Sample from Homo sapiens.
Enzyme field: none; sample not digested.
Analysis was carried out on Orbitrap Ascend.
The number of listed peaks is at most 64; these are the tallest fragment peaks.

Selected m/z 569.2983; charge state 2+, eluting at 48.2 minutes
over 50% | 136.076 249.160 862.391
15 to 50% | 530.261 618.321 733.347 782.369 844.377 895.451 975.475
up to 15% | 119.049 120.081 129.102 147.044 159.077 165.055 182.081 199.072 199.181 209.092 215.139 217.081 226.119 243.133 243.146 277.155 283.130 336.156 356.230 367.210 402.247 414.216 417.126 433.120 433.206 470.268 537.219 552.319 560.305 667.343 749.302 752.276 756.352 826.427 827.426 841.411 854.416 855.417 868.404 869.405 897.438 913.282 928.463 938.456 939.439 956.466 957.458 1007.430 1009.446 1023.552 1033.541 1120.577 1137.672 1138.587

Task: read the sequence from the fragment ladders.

The uncharged mass of the precursor at m/z 569.2983 (2+) is 1136.582 Da.

y ladder, read from the C-terminal end, beginning with water plus a proton (19.018):
y1 182.081: +163.063 = Y
y ion 552.319: +370.238 = a gap that this step does not resolve
y ion 667.343: +115.024 = D
y ion 782.369: +115.026 = D
y ion 895.451: +113.082 = L/I
y ion 1023.552: +128.101 = K
Taking the last y ion from MH+ leaves 114.04 = N

From a start of one proton (1.007), the b ions read from the N-terminal end:
b2 243.146: +242.139 = tentatively E + L/I, or K + N, order unknown
b3 356.230: +113.084 = L/I

Together the steps give NKLDD<370.238>Y, with each open stretch written as its mass. Any L could be I.

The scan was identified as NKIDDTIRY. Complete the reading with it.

370.238: TIR, 370.233 by calculation
Its calculated mass is 1136.583 Da, and the precursor gives 1136.582.

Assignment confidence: 99%
Peaks accounted for:
136.08: imm. Y
895.45: y7
782.37: y6
182.08: y1
226.12: b2-NH3
667.34: y5
1023.55: y8
243.15: b2
356.23: b3
552.32: y4
Probably mixed in: YLEDTDRNL (2+), giving b2 277.16, y3 402.25, y5 618.32, y6 733.35, y7 862.39, y8 975.48